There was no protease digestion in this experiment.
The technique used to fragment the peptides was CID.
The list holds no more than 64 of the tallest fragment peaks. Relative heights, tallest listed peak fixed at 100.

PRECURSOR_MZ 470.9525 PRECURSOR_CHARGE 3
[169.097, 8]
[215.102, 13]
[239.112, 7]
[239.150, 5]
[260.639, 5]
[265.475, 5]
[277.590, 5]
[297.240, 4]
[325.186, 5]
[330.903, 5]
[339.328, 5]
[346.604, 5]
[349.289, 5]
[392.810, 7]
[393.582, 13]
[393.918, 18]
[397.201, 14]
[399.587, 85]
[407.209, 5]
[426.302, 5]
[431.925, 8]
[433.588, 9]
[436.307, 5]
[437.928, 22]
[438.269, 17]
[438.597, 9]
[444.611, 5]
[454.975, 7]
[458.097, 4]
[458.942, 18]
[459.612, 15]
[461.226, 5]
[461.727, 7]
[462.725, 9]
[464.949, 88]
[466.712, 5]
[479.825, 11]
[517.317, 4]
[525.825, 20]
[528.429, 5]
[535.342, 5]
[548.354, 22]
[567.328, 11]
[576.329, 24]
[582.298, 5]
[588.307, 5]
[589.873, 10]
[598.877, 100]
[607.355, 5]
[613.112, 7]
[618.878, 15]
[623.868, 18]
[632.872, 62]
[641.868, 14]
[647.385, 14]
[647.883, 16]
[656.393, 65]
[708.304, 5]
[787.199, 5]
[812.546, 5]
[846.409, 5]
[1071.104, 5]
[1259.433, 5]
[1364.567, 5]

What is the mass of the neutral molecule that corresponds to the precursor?
Taking the proton mass 1.00728 off the m/z and then multiplying by 3 gives 1409.836 Da.

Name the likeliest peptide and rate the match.
VDTHSKRTLLIK
Chance of being right: 99%
Alternatives: none found

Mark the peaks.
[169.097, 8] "unassigned"
[215.102, 13] "b2"
[239.112, 7] "int(TH)"
[239.150, 5] "unassigned"
[260.639, 5] "unassigned"
[265.475, 5] "unassigned"
[277.590, 5] "unassigned"
[297.240, 4] "unassigned"
[325.186, 5] "unassigned"
[330.903, 5] "unassigned"
[339.328, 5] "unassigned"
[346.604, 5] "unassigned"
[349.289, 5] "unassigned"
[392.810, 7] "unassigned"
[393.582, 13] "unassigned"
[393.918, 18] "unassigned"
[397.201, 14] "unassigned"
[399.587, 85] "y10+++"
[407.209, 5] "unassigned"
[426.302, 5] "unassigned"
[431.925, 8] "unassigned"
[433.588, 9] "unassigned"
[436.307, 5] "y7++"
[437.928, 22] "y11+++"
[438.269, 17] "unassigned"
[438.597, 9] "unassigned"
[444.611, 5] "unassigned"
[454.975, 7] "unassigned"
[458.097, 4] "unassigned"
[458.942, 18] "unassigned"
[459.612, 15] "unassigned"
[461.226, 5] "unassigned"
[461.727, 7] "unassigned"
[462.725, 9] "unassigned"
[464.949, 88] "parent-H2O+++"
[466.712, 5] "unassigned"
[479.825, 11] "y8++"
[517.317, 4] "unassigned"
[525.825, 20] "unassigned"
[528.429, 5] "unassigned"
[535.342, 5] "unassigned"
[548.354, 22] "y9++"
[567.328, 11] "b10-H2O++"
[576.329, 24] "b10++"
[582.298, 5] "unassigned"
[588.307, 5] "unassigned"
[589.873, 10] "y10-H2O++"
[598.877, 100] "y10++"
[607.355, 5] "unassigned"
[613.112, 7] "unassigned"
[618.878, 15] "unassigned"
[623.868, 18] "b11-H2O++"
[632.872, 62] "b11++"
[641.868, 14] "unassigned"
[647.385, 14] "y11-H2O++"
[647.883, 16] "y11-NH3++"
[656.393, 65] "y11++"
[708.304, 5] "unassigned"
[787.199, 5] "unassigned"
[812.546, 5] "unassigned"
[846.409, 5] "unassigned"
[1071.104, 5] "unassigned"
[1259.433, 5] "unassigned"
[1364.567, 5] "unassigned"